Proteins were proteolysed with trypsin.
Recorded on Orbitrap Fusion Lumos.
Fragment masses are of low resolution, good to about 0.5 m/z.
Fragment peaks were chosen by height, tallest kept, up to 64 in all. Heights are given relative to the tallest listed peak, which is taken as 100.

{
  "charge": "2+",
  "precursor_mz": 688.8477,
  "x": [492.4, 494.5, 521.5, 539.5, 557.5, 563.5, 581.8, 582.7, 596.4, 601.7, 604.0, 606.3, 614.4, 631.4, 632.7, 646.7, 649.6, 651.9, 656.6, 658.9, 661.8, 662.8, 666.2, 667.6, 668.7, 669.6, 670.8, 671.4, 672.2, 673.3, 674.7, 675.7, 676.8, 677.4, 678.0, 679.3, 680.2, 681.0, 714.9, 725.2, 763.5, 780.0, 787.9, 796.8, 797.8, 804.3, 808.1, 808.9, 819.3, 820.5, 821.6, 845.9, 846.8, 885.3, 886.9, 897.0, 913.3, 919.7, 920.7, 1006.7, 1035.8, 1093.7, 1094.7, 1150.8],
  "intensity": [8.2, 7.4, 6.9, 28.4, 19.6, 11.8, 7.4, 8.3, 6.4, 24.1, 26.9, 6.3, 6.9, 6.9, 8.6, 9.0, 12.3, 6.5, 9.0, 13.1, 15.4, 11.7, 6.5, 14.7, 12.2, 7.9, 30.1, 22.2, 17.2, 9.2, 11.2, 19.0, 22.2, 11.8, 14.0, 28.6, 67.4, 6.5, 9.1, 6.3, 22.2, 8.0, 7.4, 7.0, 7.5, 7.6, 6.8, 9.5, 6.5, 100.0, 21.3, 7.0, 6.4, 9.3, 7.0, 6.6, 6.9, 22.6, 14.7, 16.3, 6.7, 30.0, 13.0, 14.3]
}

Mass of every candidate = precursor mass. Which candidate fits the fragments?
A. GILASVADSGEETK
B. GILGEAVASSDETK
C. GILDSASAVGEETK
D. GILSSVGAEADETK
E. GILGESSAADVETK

(D)

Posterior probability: 0.99
Peaks accounted for: {"y8": 820.5, "prec-H2O++": 680.2, "y11": 1093.7, "b6-H2O": 539.5, "y12++": 604.0, "y9": 919.7, "y7": 763.5, "y8 M+1": 821.6, "b6": 557.5, "y10": 1006.7, "y9 M+1": 920.7, "b8-H2O": 667.6, "y11 M+1": 1094.7, "y5": 563.5, "y4": 492.4, "b7": 614.4}